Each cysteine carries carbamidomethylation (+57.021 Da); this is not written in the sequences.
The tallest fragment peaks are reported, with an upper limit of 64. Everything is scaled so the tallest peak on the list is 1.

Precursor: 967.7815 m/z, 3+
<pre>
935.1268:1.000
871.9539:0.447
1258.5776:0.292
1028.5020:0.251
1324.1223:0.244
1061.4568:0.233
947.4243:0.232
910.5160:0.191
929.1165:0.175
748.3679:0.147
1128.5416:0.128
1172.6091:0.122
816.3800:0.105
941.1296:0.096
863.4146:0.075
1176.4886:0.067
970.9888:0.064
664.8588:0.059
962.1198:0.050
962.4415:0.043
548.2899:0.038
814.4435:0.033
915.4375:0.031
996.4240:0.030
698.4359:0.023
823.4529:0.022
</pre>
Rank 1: RPLFLAPDFDRWLDES[+79.9663]DAEMELR (prob. 99%)
Mods: phosphorylation on S16 | Elemental formula: C126H190N33O42PS | Calculated mass: 2900.3204 Da | Share of listed intensity explained: 89% | Cleavages seen: 8 of 22 | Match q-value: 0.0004 | Organism: Homo sapiens | Measured neutral mass: 2900.323 Da | Stretches of unproven order: R1-A6, P7-D8, F9-D10, W12-L13, E15-D17, A18-E19, M20-R23
Identified fragments: 548.2899 y4 | 664.8588 b11 2+ | 698.4359 b6 | 748.3679 y6 | 814.4435 b13 2+ | 816.3800 y13-H3PO4 2+ | 871.9539 b14 2+ | 910.5160 b8 | 935.1268 precursor-H3PO4 3+ | 947.4243 y15-H3PO4 2+ | 962.1198 precursor-NH3 3+ | 970.9888 b16-H3PO4 2+ | 996.4240 y15 2+ | 1028.5020 b17-H3PO4 2+ | 1061.4568 y9-H3PO4 | 1128.5416 b19-H3PO4 2+ | 1172.6091 b10 | 1176.4886 y10-H3PO4 | 1258.5776 b21-H3PO4 2+ | 1324.1223 y22-H3PO4 2+

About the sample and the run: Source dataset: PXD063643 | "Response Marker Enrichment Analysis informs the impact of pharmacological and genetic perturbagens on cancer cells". Derived from Homo sapiens. Sample conditions: strain: HL-60; material: acute myeloid leukaemia cell line cells; health: acute myeloid leukaemia; treatment: cytarabine; dose: 2 µM; time: 2 h; extract: phosphopeptide enrichment (TiO2). Digest: trypsin. Measured on Q Exactive.